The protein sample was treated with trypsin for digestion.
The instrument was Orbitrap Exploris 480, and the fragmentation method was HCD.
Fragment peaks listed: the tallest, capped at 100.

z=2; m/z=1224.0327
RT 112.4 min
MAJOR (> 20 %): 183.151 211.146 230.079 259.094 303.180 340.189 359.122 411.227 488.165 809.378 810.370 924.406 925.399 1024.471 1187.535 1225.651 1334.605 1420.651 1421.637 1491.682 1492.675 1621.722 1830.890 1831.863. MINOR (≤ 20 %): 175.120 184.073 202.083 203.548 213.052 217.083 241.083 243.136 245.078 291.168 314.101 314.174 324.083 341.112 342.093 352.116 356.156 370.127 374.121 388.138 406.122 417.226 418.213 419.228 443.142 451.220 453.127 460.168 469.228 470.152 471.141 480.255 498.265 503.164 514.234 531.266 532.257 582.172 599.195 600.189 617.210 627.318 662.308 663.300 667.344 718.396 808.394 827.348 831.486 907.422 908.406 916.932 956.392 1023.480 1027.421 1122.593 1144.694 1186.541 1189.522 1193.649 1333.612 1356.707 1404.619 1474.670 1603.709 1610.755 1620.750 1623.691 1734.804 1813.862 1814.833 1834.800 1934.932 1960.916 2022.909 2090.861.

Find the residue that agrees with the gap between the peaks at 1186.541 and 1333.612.
Gap of 147.071 observed, consistent with residue mass 147.068 for phenylalanine (F).

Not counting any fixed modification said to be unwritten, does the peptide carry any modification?
Modifications to report: none.

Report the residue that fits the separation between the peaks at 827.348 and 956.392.
The gap equals 129.044 and corresponds to glutamate (E), which has a residue mass of 129.043.

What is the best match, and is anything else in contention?
1. NDEEEPLEASFYVDFMNNQR | 99%

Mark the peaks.
175.120 is y1, 202.083 is a2, 213.052 is b2-NH3, 230.079 is b2, 303.180 is y2, 314.174 is int LEA, 340.189 is int EPL, 341.112 is b3-H2O, 342.093 is b3-NH3, 359.122 is b3, 370.127 is int EEE-H2O, 374.121 is int DEE, 388.138 is int EEE, 411.227 is int PLEA, 417.226 is y3, 460.168 is a4, 470.152 is b4-H2O, 471.141 is b4-NH3, 488.165 is b4, 503.164 is int DEEE, 531.266 is y4, 599.195 is b5-H2O, 600.189 is b5-NH3, 617.210 is b5, 662.308 is y5, 809.378 is y6, 827.348 is b7, 907.422 is y15-NH3^2+, 924.406 is y7, 956.392 is b8, 1023.480 is y8, 1027.421 is b9, 1186.541 is y9, 1333.612 is y10, 1420.651 is y11, 1491.682 is y12, 1603.709 is y13-NH3

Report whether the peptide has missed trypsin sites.
Zero.